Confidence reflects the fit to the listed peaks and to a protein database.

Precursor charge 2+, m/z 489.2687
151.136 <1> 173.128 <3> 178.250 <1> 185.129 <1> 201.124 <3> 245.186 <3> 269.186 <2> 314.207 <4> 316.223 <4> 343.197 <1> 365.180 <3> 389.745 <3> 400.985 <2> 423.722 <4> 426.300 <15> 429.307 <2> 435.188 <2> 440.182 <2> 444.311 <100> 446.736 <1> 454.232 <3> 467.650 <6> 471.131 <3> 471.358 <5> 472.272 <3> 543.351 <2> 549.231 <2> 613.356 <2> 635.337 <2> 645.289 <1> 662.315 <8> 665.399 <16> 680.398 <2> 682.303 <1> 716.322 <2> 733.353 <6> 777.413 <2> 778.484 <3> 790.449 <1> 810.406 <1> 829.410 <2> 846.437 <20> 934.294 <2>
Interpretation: TEFGNLALI (70%) / AYAENIALL (20%)
Fragment ions, assuming the first:
151.136 <1> [?] 173.128 <3> [?] 178.250 <1> [?] 185.129 <1> [?] 201.124 <3> [?] 245.186 <3> [y2] 269.186 <2> [?] 314.207 <4> [?] 316.223 <4> [y3] 343.197 <1> [?] 365.180 <3> [?] 389.745 <3> [?] 400.985 <2> [?] 423.722 <4> [?] 426.300 <15> [?] 429.307 <2> [y4] 435.188 <2> [b4] 440.182 <2> [?] 444.311 <100> [?] 446.736 <1> [?] 454.232 <3> [?] 467.650 <6> [?] 471.131 <3> [?] 471.358 <5> [?] 472.272 <3> [?] 543.351 <2> [y5] 549.231 <2> [b5] 613.356 <2> [?] 635.337 <2> [?] 645.289 <1> [b6-NH3] 662.315 <8> [b6] 665.399 <16> [?] 680.398 <2> [?] 682.303 <1> [?] 716.322 <2> [b7-NH3] 733.353 <6> [b7] 777.413 <2> [?] 778.484 <3> [?] 790.449 <1> [?] 810.406 <1> [?] 829.410 <2> [b8-NH3] 846.437 <20> [b8] 934.294 <2> [?]

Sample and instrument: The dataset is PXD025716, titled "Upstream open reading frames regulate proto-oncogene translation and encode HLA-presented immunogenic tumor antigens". The sample under study is from Homo sapiens. Sample conditions: material: CD34-enriched hematopoietic progenitor cells from mobilized blood; clinical group: benign (no hematological malignancy); extract: HLA class I peptides (W6/32 immunoaffinity); method: nano-LC-MS/MS, Orbitrap Fusion Lumos, CID, positive. Undigested sample; no protease applied. Acquired with CID fragmentation.